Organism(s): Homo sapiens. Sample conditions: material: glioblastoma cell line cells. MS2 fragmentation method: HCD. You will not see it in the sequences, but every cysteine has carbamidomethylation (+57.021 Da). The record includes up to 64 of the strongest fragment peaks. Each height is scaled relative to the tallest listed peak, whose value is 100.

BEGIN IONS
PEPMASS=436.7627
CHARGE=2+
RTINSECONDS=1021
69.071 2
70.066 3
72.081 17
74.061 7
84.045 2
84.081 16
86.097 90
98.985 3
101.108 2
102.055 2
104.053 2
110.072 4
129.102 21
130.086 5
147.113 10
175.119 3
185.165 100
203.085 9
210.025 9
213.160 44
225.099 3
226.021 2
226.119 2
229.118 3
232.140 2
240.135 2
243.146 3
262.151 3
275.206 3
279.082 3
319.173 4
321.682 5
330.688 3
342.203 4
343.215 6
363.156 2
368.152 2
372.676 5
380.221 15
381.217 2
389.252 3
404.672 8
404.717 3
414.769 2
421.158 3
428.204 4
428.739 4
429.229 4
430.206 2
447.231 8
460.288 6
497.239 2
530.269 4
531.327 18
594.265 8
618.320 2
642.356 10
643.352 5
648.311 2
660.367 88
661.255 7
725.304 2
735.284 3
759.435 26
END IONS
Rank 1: IVEAANKK, 99%
Modifications: none
Elemental formula: C38H69N11O12
Theoretical neutral mass: 871.5127 Da
Source protein: NADH dehydrogenase [ubiquinone] 1 alpha subcomplex assembly factor 2 (NDUFAF2, Q8N183)
Position in protein: 51-58
Neutral mass: 871.511 Da
Stretches of unproven order: none
What each peak is:
72.08,imm. V
84.05,imm. E-H2O
84.08,imm. K-NH3
86.10,imm. L/I
101.11,imm. K
102.06,imm. E
129.10,y1-H2O
130.09,y1-NH3
147.11,y1
185.17,a2
213.16,b2
229.12,internal VE
243.15,internal NK
275.21,y2
321.68,y6-H2O²⁺
330.69,y6²⁺
342.20,b3
380.22,y7²⁺
389.25,y3
460.29,y4
531.33,y5
642.36,y6-H2O
660.37,y6
759.44,y7